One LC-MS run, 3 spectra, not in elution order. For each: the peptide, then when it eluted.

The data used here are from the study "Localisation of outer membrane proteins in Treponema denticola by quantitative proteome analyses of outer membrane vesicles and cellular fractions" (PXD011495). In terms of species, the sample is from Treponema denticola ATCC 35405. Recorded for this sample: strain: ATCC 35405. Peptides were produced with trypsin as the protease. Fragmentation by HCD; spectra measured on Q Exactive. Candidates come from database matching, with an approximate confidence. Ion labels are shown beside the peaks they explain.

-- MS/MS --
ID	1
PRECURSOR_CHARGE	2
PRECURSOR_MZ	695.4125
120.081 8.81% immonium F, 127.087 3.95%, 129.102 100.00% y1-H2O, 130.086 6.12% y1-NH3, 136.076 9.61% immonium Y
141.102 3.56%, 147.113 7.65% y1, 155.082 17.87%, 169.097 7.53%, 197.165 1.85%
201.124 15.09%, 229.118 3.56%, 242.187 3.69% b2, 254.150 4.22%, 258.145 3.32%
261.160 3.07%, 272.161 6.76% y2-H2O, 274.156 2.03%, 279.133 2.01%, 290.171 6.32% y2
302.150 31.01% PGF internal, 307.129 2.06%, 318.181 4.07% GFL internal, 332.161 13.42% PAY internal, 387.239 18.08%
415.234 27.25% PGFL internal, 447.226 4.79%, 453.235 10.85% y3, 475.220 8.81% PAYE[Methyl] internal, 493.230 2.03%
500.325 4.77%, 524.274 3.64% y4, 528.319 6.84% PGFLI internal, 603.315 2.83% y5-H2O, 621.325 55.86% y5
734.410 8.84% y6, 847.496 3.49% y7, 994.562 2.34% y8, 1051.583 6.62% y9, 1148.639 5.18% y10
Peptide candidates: {"IKPGFLIPAYE[Methyl]K": 0.90}
Elution time: 67.4 minutes

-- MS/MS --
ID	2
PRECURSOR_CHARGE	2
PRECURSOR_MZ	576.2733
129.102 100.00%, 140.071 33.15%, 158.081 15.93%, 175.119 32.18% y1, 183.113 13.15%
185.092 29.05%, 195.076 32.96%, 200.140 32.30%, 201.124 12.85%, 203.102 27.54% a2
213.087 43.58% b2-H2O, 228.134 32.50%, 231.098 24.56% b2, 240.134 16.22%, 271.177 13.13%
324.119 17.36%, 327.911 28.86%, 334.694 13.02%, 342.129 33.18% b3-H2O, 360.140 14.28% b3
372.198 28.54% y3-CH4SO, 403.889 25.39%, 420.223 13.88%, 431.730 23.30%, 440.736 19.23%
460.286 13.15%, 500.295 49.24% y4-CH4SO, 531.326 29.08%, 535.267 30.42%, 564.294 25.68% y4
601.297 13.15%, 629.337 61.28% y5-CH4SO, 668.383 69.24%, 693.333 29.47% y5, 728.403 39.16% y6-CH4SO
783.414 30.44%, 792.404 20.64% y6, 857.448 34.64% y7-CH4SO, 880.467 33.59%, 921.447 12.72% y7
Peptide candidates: {"ETEVEKM[Oxidation]NR": 0.99}
Elution time: 20.4 minutes

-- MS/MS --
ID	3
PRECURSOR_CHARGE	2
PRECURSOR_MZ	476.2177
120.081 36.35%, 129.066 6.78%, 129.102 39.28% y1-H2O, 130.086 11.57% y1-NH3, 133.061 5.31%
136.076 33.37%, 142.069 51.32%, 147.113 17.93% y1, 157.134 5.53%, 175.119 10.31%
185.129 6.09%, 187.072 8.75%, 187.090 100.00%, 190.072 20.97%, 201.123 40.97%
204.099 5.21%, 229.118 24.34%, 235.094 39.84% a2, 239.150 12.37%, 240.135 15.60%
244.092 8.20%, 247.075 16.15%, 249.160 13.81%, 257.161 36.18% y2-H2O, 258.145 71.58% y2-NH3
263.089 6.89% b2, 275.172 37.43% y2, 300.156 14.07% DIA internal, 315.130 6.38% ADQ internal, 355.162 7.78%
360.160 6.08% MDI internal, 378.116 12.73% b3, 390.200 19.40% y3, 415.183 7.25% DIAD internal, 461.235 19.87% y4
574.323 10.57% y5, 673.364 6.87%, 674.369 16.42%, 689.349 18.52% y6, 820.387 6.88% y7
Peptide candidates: {"MMDIADQK": 0.99}
Elution time: 37.0 minutes